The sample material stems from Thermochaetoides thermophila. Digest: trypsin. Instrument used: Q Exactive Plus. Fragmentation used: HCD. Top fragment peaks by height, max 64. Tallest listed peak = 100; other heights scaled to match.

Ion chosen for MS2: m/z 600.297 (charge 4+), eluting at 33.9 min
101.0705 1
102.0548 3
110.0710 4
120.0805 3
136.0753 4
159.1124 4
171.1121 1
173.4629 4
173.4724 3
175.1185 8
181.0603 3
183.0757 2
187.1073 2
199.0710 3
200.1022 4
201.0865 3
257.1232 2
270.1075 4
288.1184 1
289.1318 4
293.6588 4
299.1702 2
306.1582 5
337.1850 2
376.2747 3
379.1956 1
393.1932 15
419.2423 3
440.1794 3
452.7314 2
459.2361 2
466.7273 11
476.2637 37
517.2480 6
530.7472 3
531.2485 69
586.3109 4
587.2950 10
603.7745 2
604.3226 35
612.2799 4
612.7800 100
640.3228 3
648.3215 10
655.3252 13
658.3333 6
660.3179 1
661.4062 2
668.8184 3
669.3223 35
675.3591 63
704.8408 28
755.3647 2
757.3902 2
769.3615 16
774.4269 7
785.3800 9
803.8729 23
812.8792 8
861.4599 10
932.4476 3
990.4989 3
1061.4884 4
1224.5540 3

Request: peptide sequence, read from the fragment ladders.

Precursor m/z 600.297 at 4+ works out to 2397.159 Da neutral mass.

Take water plus a proton (19.018) as the start and read the y series from the C-terminus:
y1 175.1185: +156.1007 = R
y2 306.1582: +131.0397 = M
y3 419.2423: +113.0841 = L/I
y4 476.2637: +57.0214 = G
y5 604.3226: +128.0589 = Q
y6 675.3591: +71.0365 = A
y7 774.4269: +99.0678 = V
y8 861.4599: +87.0330 = S
y9 990.4989: +129.0390 = E
MH+ minus the last y ion: 1407.67 = an unresolved gap

b series read N-terminus first; origin at a proton (1.007):
b 648.3215: +647.3142 = an unresolved gap
b 785.3800: +137.0585 = H
b 932.4476: +147.0676 = F
b 1061.4884: +129.0408 = E
b 1224.5540: +163.0656 = Y

The complement of y 990.4989 lies 184.12 from b 1224.5540: a mass that would fit A + L/I

The steps fix <gap 647.3142>HFEY<gap 184.12>ESVAQGLMR, where a mass stands for residues that they leave open. Each L may be isoleucine.

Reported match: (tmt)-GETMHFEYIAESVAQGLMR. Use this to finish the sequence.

647.3142 Da is (tmt)-GETM, whose residues add up to 647.315.
184.12 Da is IA, whose residues add up to 184.121.
Calculated mass 2397.166 Da; observed 2397.159 Da.

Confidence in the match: high
Ions assigned: imm(Q) = 101.0705; imm(E) = 102.0548; imm(H) = 110.0710; imm(F) = 120.0805; imm(Y) = 136.0753; internal SV-CO = 159.1124; internal VA = 171.1121; y1 = 175.1185; internal AE-H2O = 183.0757; internal SV = 187.1073; internal AQ = 200.1022; internal AE = 201.0865; internal AQG = 257.1232; internal AES-H2O = 270.1075; internal AES = 288.1184; y2-NH3 = 289.1318; internal VAQ = 299.1702; y2 = 306.1582; b5^2+ = 393.1932; y3 = 419.2423; internal FEY = 440.1794; y4-NH3 = 459.2361; b6^2+ = 466.7273; y4 = 476.2637; b7^2+ = 531.2485; y5-NH3 = 587.2950; b8-H2O^2+ = 603.7745; y5 = 604.3226; b8^2+ = 612.7800; b4 = 648.3215; y6-NH3 = 658.3333; b9-H2O^2+ = 660.3179; b9^2+ = 669.3223; y6 = 675.3591; b10^2+ = 704.8408; b11^2+ = 769.3615; y7 = 774.4269; b5 = 785.3800; b12-H2O^2+ = 803.8729; b12^2+ = 812.8792; y8 = 861.4599; b6 = 932.4476; y9 = 990.4989; b7 = 1061.4884; b8 = 1224.5540